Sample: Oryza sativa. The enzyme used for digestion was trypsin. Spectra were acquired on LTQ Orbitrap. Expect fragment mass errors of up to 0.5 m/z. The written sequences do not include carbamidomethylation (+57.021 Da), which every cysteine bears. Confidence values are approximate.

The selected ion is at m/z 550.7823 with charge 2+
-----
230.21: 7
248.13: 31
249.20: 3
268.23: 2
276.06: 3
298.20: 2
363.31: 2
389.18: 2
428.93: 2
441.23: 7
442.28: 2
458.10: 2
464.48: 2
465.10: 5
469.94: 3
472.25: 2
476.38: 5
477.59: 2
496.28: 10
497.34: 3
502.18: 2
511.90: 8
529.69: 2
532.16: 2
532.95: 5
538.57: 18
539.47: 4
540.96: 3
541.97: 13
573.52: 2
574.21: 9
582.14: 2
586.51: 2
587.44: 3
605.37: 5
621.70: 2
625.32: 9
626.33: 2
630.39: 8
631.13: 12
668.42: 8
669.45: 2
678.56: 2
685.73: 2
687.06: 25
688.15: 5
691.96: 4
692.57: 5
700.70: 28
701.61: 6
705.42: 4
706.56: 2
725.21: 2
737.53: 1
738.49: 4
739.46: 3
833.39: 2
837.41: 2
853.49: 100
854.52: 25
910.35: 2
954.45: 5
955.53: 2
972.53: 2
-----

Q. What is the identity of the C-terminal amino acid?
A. That is lysine (K).

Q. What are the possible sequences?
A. [Gln->pyro-Glu]-QRLDEIDTK
Confidence: secure

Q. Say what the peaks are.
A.
230.21	y2-H2O
248.13	y2
268.23	b2
476.38	y4
496.28	b4
497.34	b4 M+1
541.97	p-H2O²⁺
605.37	y5
625.32	b5
626.33	b5 M+1
738.49	b6
833.39	y7
853.49	b7
854.52	b7 M+1
954.45	b8
955.53	b8 M+1

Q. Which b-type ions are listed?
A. b2, b4, b5, b6, b7 and b8.

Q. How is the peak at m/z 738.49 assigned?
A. The peak at m/z 738.49 is b6: the first 6 residues (QRLDEI), charge 1+.

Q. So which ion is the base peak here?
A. m/z 853.49 is assigned as b7, that is, the first 7 residues (QRLDEID), charge 1+.

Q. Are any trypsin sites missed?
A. The number of missed sites is 1: after R2.